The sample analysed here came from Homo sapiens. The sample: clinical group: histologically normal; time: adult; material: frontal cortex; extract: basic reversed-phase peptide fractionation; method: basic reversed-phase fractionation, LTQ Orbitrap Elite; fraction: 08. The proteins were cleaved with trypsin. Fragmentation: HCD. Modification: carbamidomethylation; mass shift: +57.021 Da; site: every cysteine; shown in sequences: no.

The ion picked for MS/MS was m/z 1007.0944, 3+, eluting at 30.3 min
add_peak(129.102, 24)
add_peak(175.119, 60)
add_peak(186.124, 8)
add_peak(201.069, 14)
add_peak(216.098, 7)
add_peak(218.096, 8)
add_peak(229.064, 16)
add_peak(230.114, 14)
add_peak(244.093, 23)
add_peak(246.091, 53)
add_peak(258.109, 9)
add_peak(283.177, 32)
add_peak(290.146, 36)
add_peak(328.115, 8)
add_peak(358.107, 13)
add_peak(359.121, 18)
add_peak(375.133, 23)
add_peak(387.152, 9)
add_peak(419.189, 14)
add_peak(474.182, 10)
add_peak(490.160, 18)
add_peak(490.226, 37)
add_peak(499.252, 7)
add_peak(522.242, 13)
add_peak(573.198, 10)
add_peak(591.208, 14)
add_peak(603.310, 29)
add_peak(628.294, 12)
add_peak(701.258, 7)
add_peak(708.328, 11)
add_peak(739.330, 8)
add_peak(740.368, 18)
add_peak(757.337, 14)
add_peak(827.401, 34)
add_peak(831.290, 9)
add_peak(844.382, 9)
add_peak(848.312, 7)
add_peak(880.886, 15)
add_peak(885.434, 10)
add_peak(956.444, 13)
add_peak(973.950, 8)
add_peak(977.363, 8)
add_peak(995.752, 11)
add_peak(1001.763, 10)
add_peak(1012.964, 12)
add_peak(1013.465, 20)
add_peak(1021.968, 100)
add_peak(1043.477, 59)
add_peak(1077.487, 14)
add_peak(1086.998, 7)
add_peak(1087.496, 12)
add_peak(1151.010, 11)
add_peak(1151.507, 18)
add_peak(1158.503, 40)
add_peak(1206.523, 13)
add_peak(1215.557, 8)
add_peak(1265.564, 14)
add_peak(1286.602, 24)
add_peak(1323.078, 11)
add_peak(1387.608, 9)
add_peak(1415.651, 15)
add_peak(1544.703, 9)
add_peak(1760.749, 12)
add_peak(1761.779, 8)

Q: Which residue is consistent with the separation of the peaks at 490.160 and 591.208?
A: With a residue mass of 101.048, threonine (T) matches the gap of 101.048.

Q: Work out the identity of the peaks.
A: y1 = 175.12, int(GK) = 186.12, int(NE-CO) = 216.10, a2 = 218.10, b2-NH3 = 229.06, int(TQ) = 230.11, int(NE) = 244.09, b2 = 246.09, int(QE) = 258.11, int(PGK) = 283.18, y2 = 290.15, b3-NH3 = 358.11, int(NED) = 359.12, b3 = 375.13, int(QEE) = 387.15, y3 = 419.19, int(EDTQ) = 474.18, b4 = 490.16, y4 = 490.23, int(PGKSE) = 499.25, y9^2+ = 522.24, b5-H2O = 573.20, b5 = 591.21, y5 = 603.31, int(PGKSEE) = 628.29, b6-H2O = 701.26, y12^2+ = 708.33, y6 = 740.37, y7 = 827.40, b7-NH3 = 831.29, b7 = 848.31, y15^2+ = 880.89, y8 = 956.44, y18-H2O^2+ = 1012.96, y18-H2O^2+ isotope = 1013.47, y18^2+ = 1021.97, y9 = 1043.48, y19-H2O^2+ = 1077.49, y20^2+ = 1151.01, y20^2+ isotope = 1151.51, y10 = 1158.50, y21-NH3^2+ = 1206.52, y22^2+ = 1265.56, y11 = 1286.60, y23^2+ = 1323.08, y24^2+ = 1387.61, y12 = 1415.65, y15 = 1760.75

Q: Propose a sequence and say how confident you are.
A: MNEDTQEEPGKSEEEKDSESHLAEDR
Confidence in the match: 99%

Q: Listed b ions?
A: b2, b3, b4, b5 and b7.

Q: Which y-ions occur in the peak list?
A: y1, y2, y3, y4, y5, y6, y7, y8, y9, y10, y11, y12, y15, y18, y20, y22, y23 and y24.